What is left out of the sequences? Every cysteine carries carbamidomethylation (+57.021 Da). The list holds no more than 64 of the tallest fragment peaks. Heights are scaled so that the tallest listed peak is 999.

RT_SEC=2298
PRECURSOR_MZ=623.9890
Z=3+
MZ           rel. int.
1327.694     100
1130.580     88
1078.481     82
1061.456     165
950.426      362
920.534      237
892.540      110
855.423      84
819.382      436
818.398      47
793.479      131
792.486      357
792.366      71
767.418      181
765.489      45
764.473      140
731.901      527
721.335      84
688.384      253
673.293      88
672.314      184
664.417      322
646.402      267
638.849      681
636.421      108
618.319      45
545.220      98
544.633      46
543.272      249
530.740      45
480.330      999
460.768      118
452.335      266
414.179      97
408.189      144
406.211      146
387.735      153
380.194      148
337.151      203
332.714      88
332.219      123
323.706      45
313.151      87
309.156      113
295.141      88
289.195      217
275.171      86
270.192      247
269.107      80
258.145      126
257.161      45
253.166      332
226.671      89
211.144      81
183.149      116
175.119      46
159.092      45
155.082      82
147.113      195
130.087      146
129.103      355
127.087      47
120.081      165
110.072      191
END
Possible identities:
1. IRPLPSQQMFEHMQK (confident)
Mods: none
Formula: C82H132N24O22S2
Monoisotopic mass: 1868.9389 Da
Explained intensity: 67%
Cleavages seen: 12 of 14
Protein: Protein disulfide-isomerase TMX3 (TMX3, Q96JJ7)
Residues: 134-148
Species: Homo sapiens
Peak assignments: imm. H 110.072, imm. F 120.081, b2-17^2+ 127.087, y1-18 129.103, y1-17 130.087, y1 147.113, b3-18^2+ 175.119, int PL-28 183.149, int PL 211.144, b2-17 253.166, y2-18 257.161, y2-17 258.145, int HM 269.107, b2 270.192, y2 275.171, b5^2+ 289.195, int PSQ-18 295.141, int PSQ 313.151, b6-18^2+ 323.706, b6^2+ 332.714, b7-18^2+ 387.735, y3 406.211, int FEH 414.179, a4 452.335, b8^2+ 460.768, b4 480.330, y8-18^2+ 530.740, y4 543.272, int MFEH 545.220, parent-17^3+ 618.319, a6 636.421, b6-18 646.402, b6 664.417, y5 672.314, y13-17^2+ 792.366, y6 819.382, a8 892.540, b8 920.534, y7 950.426, y8-17 1061.456, y8 1078.481, b11 1327.694

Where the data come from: The sample comes from Homo sapiens. Fragmentation was carried out by HCD.